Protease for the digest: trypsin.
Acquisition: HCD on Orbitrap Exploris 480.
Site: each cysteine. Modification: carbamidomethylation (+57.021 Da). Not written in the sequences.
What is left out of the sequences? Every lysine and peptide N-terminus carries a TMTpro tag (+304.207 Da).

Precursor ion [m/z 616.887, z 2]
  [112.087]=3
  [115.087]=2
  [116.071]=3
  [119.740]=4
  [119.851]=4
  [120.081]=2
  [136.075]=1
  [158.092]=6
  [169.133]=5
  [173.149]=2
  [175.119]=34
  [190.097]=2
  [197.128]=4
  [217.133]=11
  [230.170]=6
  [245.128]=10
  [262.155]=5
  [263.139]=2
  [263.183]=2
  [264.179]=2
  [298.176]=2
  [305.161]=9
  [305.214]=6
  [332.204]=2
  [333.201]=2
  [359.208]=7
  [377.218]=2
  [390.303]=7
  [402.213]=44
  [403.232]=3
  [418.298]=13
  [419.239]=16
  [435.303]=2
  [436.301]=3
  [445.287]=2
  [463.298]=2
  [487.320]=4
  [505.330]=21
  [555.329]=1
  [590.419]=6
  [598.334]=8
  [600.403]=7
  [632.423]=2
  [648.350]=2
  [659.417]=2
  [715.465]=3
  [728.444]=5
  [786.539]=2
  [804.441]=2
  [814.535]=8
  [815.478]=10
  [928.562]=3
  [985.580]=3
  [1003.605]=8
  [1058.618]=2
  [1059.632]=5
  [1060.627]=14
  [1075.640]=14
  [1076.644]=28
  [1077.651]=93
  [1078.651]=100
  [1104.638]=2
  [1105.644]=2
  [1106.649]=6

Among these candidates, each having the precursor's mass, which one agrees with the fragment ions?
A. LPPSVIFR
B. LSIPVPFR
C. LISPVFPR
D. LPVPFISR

Choose B, LSIPVPFR. b and y ions matched in the spectrum: 3 for A, 8 for B, 6 for C and 4 for D.

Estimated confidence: firm, 99%
Peaks accounted for: 112.09 [Imm-R-NH3], 120.08 [Imm-F], 158.09 [y1-NH3], 175.12 [y1], 298.18 [internal-SIP], 305.16 [y2-NH3], 305.21 [intact tag], 390.30 [a1], 402.21 [y3-NH3], 418.30 [b1], 419.24 [y3], 487.32 [b2-H2O], 505.33 [b2], 590.42 [a3], 598.33 [y5-NH3], 600.40 [b3-H2O], 715.47 [b4], 728.44 [y6], 786.54 [a5], 814.54 [b5], 815.48 [y7]